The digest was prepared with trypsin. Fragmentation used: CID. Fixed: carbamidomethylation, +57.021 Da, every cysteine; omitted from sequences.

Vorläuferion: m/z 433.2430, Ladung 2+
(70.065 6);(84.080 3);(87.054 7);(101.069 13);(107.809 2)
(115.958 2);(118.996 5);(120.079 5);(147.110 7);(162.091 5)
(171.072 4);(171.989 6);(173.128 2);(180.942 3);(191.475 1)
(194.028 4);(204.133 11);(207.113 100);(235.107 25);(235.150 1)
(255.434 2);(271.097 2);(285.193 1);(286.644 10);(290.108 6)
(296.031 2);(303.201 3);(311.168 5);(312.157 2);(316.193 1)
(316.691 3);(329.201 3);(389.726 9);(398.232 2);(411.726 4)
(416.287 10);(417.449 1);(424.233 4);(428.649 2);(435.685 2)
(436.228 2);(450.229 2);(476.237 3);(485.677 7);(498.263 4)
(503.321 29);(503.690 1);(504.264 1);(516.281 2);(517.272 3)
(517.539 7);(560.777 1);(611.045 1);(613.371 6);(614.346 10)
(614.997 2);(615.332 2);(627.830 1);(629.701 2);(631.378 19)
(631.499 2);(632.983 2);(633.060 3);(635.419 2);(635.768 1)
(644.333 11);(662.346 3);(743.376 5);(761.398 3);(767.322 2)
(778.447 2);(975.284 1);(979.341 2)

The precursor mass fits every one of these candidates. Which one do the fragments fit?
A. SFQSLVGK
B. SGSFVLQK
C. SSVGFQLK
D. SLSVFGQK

Choice A, SFQSLVGK. Matched b and y ion counts: 10 for A, 2 for B, 2 for C and 2 for D.

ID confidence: 0.99
Explained peaks: 207.11 = a2, 503.32 = y5, 235.11 = b2, 631.38 = y6, 101.07 = imm. Q, 644.33 = b6-H2O, 204.13 = y2, 614.35 = y6-NH3, 416.29 = y4, 389.73 = y7 2+, 613.37 = y6-H2O, 120.08 = imm. F, 424.23 = prec-H2O 2+, 84.08 = imm. K-NH3, 303.20 = y3, 662.35 = b6, 778.45 = y7, 316.19 = y6 2+, 285.19 = y3-H2O